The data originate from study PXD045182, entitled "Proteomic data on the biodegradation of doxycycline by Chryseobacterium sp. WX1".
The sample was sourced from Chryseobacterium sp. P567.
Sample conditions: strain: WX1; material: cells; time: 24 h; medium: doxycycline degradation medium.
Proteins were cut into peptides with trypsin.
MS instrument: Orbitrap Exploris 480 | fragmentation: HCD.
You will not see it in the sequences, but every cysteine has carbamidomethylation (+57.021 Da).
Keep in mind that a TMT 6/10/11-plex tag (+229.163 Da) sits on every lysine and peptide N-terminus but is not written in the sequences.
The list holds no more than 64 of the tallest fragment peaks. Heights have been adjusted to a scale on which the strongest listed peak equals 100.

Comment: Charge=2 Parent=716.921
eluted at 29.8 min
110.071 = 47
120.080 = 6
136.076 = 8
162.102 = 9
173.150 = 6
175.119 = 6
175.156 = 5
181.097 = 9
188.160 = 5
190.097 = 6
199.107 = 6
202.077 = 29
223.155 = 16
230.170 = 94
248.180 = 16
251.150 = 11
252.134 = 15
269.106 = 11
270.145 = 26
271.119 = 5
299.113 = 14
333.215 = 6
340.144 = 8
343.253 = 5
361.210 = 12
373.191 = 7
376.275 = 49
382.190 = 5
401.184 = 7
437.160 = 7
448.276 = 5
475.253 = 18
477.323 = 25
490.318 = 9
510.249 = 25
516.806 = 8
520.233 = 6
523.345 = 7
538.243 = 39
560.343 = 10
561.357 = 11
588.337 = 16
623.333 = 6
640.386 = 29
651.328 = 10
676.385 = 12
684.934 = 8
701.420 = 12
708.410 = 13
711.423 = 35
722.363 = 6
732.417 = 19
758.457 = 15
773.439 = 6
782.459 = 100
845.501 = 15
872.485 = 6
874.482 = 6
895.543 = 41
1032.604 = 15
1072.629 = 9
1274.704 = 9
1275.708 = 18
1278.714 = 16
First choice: MNILGNANK (almost certain)
Chemical formula: C56[13C]8H111N15[15N]2O17S
Bond coverage: 7 of 8
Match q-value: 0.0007
Precursor neutral mass: 1431.827 Da
Termini: one end was not made by the enzyme
Fragment annotation: cleaved tag (230.17), a1 (333.22), b1 (361.21), y1 (376.28), b2 (475.25), y2 (490.32), a3 (560.34), y3 (561.36), b3 (588.34), b4 (701.42), precursor-NH3^2+ (708.41), y5 (732.42), y6 (845.50), b6 (872.49), y8 (1072.63)